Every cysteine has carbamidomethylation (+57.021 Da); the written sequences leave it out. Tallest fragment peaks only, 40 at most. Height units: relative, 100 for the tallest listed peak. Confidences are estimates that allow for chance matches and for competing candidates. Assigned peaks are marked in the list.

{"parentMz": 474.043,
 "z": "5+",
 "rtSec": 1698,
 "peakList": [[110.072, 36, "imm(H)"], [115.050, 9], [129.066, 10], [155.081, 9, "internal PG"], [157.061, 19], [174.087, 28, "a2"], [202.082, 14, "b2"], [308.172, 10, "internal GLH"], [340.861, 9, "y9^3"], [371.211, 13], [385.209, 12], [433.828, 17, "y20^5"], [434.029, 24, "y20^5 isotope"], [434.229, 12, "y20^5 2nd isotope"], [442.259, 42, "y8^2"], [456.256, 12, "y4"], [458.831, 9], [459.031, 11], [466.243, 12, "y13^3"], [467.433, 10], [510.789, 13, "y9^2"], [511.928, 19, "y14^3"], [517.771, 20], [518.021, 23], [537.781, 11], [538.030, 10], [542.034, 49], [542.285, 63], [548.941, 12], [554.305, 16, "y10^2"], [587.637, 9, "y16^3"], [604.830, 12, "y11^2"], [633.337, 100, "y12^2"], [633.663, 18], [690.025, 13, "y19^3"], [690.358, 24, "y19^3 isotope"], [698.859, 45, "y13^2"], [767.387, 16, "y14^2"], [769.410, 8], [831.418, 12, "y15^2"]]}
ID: NSPGLHVQHMGTSHGITRPSPR - 99%
Modified residues: none
Molecular formula: C99H160N36O30S
Calculated mass: 2365.1822 Da
Bond coverage: 12 of 21
Protein's organism: Homo sapiens
Order taken from the database: N1-S2, G4-H6, G15-R18, P19-R22

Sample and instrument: Source species: Homo sapiens. Ion dissociation was performed by HCD.